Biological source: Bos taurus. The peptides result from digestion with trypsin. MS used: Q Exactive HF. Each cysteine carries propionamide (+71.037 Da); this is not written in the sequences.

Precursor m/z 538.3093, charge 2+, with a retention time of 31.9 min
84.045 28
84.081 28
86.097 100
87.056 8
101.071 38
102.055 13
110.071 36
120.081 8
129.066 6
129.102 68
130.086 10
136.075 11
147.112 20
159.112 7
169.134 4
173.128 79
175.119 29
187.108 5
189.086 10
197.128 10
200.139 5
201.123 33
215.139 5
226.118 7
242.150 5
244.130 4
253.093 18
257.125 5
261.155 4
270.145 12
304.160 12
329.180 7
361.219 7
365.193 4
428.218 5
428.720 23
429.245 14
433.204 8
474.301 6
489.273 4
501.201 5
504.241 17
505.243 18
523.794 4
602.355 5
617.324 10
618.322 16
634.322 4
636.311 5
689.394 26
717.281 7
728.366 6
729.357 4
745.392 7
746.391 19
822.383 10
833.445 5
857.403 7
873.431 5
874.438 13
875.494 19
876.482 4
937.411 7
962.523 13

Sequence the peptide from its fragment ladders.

A neutral mass of 1074.604 Da follows from the precursor at m/z 538.3093 with charge 2+.

From the C-terminus, the y series, with water plus one proton (19.018) as its origin:
y1 175.119: +156.101 = R
y3 361.219: +186.100 = a gap that may be S + V (this step gives no order)
y4 474.301: +113.082 = L/I
y5 602.355: +128.054 = Q
y6 689.394: +87.039 = S
y8 875.494: +186.100 = a gap that may be S + V (this step gives no order)
y9 962.523: +87.029 = S
From the final y ion to the whole peptide (MH+): 113.09 = L/I

Sequence with mass gaps: LS(186.100 Da)SQL(186.100 Da)R. L stands for leucine or isoleucine, which have the same mass.

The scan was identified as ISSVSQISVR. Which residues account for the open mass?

- SV: calculated 186.100, observed 186.100
- SV: calculated 186.100, observed 186.100
Peptide mass: 1074.603 Da (calculated).

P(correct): 99%
Matched peaks:
86.097: imm(L/I)
173.128: a_2
101.071: imm(Q)
201.123: b_2
175.119: y_1
84.045: imm(Q-NH3)
689.394: y_6
875.494: y_8
429.245: y_8-H2O++
962.523: y_9
270.145: b_3-H2O
361.219: y_3
474.301: y_4
602.355: y_5
Probable second peptide in the scan: SLQQLAEER, charge 2, m/z 537.28; its peaks: y_2 304.160, b_3 329.180, y_3 433.204, y_4 504.241, y_5 617.324